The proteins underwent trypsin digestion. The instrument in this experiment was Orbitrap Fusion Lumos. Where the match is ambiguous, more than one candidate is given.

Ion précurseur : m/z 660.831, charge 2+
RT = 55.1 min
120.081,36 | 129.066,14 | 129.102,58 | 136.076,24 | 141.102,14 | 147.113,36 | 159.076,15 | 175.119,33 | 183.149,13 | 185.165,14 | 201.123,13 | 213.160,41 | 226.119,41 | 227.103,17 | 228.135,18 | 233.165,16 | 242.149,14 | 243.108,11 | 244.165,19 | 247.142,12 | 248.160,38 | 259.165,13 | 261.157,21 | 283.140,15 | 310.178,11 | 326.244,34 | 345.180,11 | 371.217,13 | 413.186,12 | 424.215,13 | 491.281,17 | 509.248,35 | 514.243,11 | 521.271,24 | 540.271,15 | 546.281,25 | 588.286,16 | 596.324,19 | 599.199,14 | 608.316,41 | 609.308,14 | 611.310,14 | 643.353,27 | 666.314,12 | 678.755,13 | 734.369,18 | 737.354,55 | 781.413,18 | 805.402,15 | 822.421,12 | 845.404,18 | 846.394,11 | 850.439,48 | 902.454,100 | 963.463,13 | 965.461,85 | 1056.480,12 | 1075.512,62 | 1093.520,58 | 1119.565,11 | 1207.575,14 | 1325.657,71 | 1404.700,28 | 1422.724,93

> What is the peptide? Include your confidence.
INQDLEVYNGR, probability 99%

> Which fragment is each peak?
175.119 y(1) +R; 509.248 y(4) +YNG; 608.316 y(5) +V; 737.354 y(6) +E; 850.439 y(7) +L; 965.461 y(8) +D; 1093.520 y(9) +Q; 1207.575 y(10) +N; 228.135 b(2) +IN; 1075.512 y(9)-H2O; 136.076 immonium Y

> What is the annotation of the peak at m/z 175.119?
The ion y(1) gives the peak at m/z 175.119; it corresponds to the last residue (R), charge 1+.

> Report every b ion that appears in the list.
b2.